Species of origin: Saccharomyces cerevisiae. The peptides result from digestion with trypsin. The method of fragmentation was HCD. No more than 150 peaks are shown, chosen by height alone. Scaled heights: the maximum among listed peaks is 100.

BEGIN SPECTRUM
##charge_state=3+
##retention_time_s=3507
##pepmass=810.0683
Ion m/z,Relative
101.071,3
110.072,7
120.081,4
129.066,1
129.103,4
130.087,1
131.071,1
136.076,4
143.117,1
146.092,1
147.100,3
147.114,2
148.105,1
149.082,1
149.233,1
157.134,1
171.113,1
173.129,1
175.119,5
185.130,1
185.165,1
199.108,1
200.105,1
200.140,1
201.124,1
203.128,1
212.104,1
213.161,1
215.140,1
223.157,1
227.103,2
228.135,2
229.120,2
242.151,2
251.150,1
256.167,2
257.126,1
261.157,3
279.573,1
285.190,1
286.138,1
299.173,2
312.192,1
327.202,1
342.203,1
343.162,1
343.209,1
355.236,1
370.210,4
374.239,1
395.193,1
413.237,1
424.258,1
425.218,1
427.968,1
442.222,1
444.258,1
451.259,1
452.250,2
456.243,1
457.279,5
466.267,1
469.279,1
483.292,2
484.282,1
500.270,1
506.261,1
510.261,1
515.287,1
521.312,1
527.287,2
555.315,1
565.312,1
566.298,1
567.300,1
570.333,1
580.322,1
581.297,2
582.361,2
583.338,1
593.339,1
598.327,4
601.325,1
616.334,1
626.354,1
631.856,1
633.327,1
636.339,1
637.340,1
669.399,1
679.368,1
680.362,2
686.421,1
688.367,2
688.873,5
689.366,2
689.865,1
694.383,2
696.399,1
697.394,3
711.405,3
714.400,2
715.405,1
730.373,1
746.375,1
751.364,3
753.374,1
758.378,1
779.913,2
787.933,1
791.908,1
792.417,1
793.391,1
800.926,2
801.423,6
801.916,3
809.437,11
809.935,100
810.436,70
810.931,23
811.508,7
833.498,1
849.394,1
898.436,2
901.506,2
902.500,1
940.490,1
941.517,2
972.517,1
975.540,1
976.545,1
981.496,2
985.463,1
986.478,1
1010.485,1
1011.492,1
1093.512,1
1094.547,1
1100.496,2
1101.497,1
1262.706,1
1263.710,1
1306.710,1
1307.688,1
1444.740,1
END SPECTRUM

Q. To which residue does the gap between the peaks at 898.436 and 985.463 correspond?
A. A difference of 87.027 is observed; it matches serine (S), residue mass 87.032.

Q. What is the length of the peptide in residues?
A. Residues: 21.

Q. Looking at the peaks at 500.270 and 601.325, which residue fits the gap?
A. With a residue mass of 101.048, threonine (T) matches the gap of 101.055.

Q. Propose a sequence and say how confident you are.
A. IEKETLPESTSLDSFN(+0.98)DFLNK
P(correct): 99%

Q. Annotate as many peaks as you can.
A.
120.081	imm F
129.103	y1-H2O
130.087	y1-NH3
147.114	y1
215.140	a2
261.157	y2
374.239	y3
500.270	b4
521.312	y4
601.325	b5
636.339	y5
637.340	y5 isotope
696.399	b6-H2O
714.400	b6
715.405	b6 isotope
751.364	y6
849.394	y15-NH3++
898.436	y7
940.490	b8
985.463	y8
1093.512	y19++
1100.496	y9
1101.497	y9 isotope

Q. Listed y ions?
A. y1, y2, y3, y4, y5, y6, y7, y8, y9 and y19.

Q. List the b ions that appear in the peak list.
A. b4, b5, b6 and b8.

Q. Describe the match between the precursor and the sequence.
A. Calc. m/z 810.0637, error +5.7 ppm.

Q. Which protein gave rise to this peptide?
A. Mitochondrial acidic protein MAM33 (MAM33, P40513), residues 63 to 83.